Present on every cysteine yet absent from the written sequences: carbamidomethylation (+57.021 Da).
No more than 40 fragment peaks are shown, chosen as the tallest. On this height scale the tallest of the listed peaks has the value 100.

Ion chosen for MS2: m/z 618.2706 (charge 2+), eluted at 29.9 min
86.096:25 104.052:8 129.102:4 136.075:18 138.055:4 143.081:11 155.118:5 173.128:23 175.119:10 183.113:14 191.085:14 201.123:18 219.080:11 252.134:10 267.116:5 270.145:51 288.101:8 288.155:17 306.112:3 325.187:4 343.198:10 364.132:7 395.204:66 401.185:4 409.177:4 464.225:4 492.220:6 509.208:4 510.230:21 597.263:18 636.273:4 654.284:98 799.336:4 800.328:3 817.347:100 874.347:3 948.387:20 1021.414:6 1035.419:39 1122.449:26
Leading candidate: LSSMYGSN[Deamidated]GYR - 0.99
Modifications: deamidation on N8; Mass error: -1.8 ppm; Explained intensity: 90%; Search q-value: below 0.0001; Precursor neutral mass: 1234.527 Da; Order not fixed by the main ion series: G9-Y10
Peaks accounted for:
175.119	y1 +R
395.204	y3 +GY
510.230	y4 +N[Deamidated]
597.263	y5 +S
654.284	y6 +G
817.347	y7 +Y
409.177	y7++
948.387	y8 +M
1035.419	y9 +S
1122.449	y10 +S
201.123	b2 +LS
288.155	b3 +S
492.220	y4-H2O
636.273	y6-H2O
799.336	y7-H2O
800.328	y7-NH3
509.208	y9-H2O++
183.113	b2-H2O
270.145	b3-H2O
401.185	b4-H2O
173.128	a2
191.085	int. SM-CO
219.080	int. SM
288.101	int. SSM-H2O
306.112	int. SSM
86.096	Imm-L/I
104.052	Imm-M
136.075	Imm-Y

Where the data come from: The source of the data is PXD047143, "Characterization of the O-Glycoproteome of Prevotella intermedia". Sample source (organism): Prevotella intermedia ATCC 25611 = DSM 20706. The sample: strain: ATCC 25611. Protease for the digest: trypsin. Data were collected on Orbitrap Fusion Lumos.